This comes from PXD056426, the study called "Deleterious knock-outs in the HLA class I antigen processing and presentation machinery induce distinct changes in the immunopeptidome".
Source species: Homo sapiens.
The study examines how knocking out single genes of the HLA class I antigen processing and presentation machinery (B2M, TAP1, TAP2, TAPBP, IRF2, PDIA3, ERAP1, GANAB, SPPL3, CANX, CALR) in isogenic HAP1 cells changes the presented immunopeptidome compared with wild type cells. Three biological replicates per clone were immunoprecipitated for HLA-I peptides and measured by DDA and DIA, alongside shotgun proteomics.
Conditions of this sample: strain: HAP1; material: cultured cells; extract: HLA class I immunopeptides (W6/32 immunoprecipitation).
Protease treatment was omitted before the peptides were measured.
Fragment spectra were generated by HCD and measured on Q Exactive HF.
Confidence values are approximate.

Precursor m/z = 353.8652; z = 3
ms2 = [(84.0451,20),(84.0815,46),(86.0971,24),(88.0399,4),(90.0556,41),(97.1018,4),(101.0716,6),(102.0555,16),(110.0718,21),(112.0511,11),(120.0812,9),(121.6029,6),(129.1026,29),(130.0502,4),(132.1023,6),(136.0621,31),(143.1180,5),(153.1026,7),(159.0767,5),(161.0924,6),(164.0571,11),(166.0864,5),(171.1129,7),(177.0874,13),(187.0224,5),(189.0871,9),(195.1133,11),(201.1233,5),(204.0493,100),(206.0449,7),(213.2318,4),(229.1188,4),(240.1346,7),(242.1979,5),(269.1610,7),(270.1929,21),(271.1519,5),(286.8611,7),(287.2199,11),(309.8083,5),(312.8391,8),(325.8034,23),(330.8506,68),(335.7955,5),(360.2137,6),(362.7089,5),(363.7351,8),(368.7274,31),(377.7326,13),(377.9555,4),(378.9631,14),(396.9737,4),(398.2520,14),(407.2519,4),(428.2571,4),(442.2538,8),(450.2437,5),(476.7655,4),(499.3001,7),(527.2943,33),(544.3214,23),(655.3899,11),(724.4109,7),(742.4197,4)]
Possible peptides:
#1 RLQEKVESA - 0.99
Modified residues: none
Formula: C44H78N14O16
Calculated monoisotopic mass: 1058.5720 Da
Bonds covered: 7 of 8
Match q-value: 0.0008
Taxon: Homo sapiens
Observed mass: 1058.574 Da
Explained peaks:
- 84.0815: immonium K-NH3
- 90.0556: y1
- 527.2943: b4
- 368.7274: b6-H2O 2+
- 86.0971: immonium L/I
- 270.1929: b2
- 84.0451: immonium E-H2O
- 102.0555: immonium E
- 398.2520: b3
- 177.0874: y2
- 377.7326: b6 2+
- 655.3899: b5
- 442.2538: b7 2+
- 499.3001: a4
- 101.0716: immonium Q
- 159.0767: y2-H2O
- 242.1979: a2
- 476.7655: b8-H2O 2+